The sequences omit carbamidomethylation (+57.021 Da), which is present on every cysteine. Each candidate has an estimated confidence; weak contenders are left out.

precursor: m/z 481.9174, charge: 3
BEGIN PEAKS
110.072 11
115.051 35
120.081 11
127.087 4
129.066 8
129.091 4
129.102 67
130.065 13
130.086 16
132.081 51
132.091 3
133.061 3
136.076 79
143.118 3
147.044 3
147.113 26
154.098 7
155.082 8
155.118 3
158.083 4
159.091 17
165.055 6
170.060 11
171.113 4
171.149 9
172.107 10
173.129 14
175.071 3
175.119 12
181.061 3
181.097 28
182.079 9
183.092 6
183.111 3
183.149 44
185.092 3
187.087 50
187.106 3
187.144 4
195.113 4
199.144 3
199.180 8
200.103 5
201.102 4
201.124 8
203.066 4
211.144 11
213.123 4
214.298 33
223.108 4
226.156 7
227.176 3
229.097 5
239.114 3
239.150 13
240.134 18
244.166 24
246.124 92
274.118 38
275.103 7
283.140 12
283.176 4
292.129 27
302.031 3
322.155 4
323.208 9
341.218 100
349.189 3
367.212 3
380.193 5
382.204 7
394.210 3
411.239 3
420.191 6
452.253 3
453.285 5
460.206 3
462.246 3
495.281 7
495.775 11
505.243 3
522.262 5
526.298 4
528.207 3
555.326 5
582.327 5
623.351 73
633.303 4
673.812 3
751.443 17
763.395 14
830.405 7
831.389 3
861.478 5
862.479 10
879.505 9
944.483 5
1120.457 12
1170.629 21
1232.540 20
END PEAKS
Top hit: SWYQQKPGQPPK
Chance of being right: 0.99
Runners-up: nothing close
Elemental formula: C67H98N18O18; Precursor error: -0.2 ppm; Intensity explained: 52%; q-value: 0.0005; Precursor neutral mass: 1442.730 Da; Termini: one end was not made by the enzyme
Assignments:
mz,ion
127.087,int. PG-CO
129.102,y(1)-H2O
130.086,y(1)-NH3
136.076,imm(Y)
147.113,y(1)
155.082,int. PG
159.091,imm(W)
171.113,y(3)^2+
195.113,int. PP
226.156,y(2)-H2O
244.166,y(2)
246.124,a(2)
274.118,b(2)
283.140,int. PGQ
283.176,int. KPG
292.129,int. YQ
323.208,y(3)-H2O
341.218,y(3)
380.193,int. PGQP
420.191,int. YQQ
452.253,y(4)-NH3
495.775,y(9)-NH3^2+
526.298,y(5)
623.351,y(6)
751.443,y(7)
862.479,y(8)-NH3
879.505,y(8)
1170.629,y(10)

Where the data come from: Biological source: Mus musculus. Sample details: material: testis; genotype: wild type; time: adult; extract: immunoprecipitate. Protease for the digest: trypsin. Instrument of acquisition: Q Exactive. These are deconvoluted peaks, so an ion of higher charge, the precursor included, can appear at its 1+ m/z.